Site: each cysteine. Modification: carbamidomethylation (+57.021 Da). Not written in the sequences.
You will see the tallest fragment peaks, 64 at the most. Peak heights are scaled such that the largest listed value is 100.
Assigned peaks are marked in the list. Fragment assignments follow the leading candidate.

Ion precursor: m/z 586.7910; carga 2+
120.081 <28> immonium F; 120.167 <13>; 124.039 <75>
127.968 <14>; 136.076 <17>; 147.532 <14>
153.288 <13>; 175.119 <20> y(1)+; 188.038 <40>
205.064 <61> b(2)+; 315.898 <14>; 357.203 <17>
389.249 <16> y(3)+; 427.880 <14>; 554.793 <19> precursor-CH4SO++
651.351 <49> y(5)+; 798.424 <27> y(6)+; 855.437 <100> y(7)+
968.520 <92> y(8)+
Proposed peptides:
1. GM[+15.9949]LGFFDTLR (99%)
Modified residues: oxidation on M2
Cleavages seen: 6 of 9
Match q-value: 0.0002
Organism: Aspergillus oryzae
Precursor neutral mass: 1171.567 Da

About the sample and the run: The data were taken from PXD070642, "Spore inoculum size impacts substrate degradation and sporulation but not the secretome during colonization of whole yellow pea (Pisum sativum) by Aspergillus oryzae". Organisms in this study: Lathyrus oleraceus and Aspergillus oryzae RIB40. The study asks how spore inoculum size affects solid-state fermentation of whole yellow pea by Aspergillus oryzae, grown for 7 days. Aqueous extracts of colonized peas from different inoculum sizes were compared by secretome proteomics, alongside enzyme assays, colonization, biomass loss and sporulation. Peptides were produced with trypsin as the protease. MS instrument: Orbitrap Exploris 480.